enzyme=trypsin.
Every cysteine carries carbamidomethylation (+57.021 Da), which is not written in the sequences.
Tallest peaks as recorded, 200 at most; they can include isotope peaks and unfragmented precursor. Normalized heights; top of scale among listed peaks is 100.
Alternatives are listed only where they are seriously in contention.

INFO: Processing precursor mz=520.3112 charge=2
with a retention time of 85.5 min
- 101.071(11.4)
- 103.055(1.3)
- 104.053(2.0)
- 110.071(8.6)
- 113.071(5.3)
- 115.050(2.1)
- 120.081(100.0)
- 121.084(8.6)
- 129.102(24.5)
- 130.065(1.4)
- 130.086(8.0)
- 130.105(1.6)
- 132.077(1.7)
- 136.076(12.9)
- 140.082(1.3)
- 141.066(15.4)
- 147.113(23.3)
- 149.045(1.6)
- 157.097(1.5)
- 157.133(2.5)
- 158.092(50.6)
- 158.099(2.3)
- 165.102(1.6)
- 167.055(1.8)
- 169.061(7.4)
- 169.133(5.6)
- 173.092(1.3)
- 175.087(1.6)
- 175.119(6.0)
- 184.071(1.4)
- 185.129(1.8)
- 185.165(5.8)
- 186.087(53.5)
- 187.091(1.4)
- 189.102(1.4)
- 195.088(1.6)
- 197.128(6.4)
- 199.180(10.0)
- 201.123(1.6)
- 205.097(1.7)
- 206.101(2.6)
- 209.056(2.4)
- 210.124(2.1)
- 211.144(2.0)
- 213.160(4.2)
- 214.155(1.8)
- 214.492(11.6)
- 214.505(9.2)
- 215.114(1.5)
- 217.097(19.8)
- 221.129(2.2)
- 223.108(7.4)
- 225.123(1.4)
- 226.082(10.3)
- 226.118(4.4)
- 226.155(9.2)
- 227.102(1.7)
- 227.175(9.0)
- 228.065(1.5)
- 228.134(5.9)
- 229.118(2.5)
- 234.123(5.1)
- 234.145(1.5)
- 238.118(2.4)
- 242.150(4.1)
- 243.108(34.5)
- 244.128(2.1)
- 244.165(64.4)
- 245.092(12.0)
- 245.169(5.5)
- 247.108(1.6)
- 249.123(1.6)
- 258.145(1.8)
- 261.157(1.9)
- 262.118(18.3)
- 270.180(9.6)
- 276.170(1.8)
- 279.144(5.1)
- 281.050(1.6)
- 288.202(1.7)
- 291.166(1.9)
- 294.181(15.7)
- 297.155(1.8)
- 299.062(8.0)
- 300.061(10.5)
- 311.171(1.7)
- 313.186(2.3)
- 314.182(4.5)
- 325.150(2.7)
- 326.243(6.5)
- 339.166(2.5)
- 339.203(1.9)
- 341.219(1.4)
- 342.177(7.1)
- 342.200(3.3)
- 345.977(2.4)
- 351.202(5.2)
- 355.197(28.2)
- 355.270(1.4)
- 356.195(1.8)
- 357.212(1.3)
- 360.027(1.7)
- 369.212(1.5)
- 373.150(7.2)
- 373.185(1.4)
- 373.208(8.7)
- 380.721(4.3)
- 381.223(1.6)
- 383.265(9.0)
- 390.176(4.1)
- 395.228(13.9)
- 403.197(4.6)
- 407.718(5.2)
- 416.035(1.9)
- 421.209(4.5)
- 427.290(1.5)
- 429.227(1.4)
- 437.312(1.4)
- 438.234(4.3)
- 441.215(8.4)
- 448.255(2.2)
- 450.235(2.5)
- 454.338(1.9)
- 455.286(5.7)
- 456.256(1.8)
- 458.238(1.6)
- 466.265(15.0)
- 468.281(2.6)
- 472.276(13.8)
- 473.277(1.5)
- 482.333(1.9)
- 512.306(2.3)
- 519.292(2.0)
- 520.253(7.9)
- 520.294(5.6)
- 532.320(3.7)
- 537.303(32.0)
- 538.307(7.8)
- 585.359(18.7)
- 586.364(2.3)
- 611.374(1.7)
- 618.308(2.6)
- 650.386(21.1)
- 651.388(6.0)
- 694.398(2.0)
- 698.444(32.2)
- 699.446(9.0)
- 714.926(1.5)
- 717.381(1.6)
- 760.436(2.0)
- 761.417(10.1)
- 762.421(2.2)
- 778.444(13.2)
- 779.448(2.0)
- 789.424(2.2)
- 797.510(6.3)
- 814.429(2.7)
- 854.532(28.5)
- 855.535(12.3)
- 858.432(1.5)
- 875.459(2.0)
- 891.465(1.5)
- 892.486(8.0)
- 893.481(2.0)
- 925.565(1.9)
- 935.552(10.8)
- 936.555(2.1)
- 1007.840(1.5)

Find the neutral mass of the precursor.
Mass (neutral) 1038.608 Da, computed as (m/z − 1.00728) × 2.

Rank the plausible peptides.
NAGVLLVEPK
How sure: secure, 99%

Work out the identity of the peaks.
147.11 [y1+], 244.17 [y2+], 373.21 [y3+], 472.28 [y4+], 585.36 [y5+], 698.44 [y6+], 797.51 [y7+], 854.53 [y8+], 925.57 [y9+], 186.09 [b2+], 243.11 [b3+], 342.18 [b4+], 129.10 [y1-H2O+], 130.09 [y1-NH3+], 226.16 [y2-H2O+], 355.20 [y3-H2O+], 169.06 [b2-NH3+], 226.08 [b3-NH3+], 325.15 [b4-NH3+], 438.23 [b5-NH3+], 650.39 [b7-NH3+], 778.44 [b8-H2O+], 158.09 [a2+], 215.11 [a3+], 314.18 [a4+], 157.10 [int(GV)], 185.17 [int(VL-CO)], 199.18 [int(LL-CO)], 201.12 [int(VE-CO)], 213.16 [int(VL)], 227.10 [int(EP)], 227.18 [int(LL)], 228.13 [int(AGV)], 229.12 [int(VE)], 270.18 [int(GVL)], 326.24 [int(VLL)], 341.22 [int(AGVL)], 342.20 [int(LVE)], 383.27 [int(GVLL)], 455.29 [int(LLVE)], 130.11 [y1-H2O+ 13C], 187.09 [b2+ 13C], 245.17 [y2+ 13C], 473.28 [y4+ 13C], 586.36 [y5+ 13C], 651.39 [b7-NH3+ 13C], 699.45 [y6+ 13C], 779.45 [b8-H2O+ 13C], 855.54 [y8+ 13C]

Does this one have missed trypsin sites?
None present.

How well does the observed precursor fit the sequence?
m/z calculated: 520.3109. Resulting error: +0.5 ppm.

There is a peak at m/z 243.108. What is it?
Identity of m/z 243.108: b3+ - the first 3 residues (NAG), charge 1+.

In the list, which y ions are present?
y1, y2, y3, y4, y5, y6, y7, y8 and y9.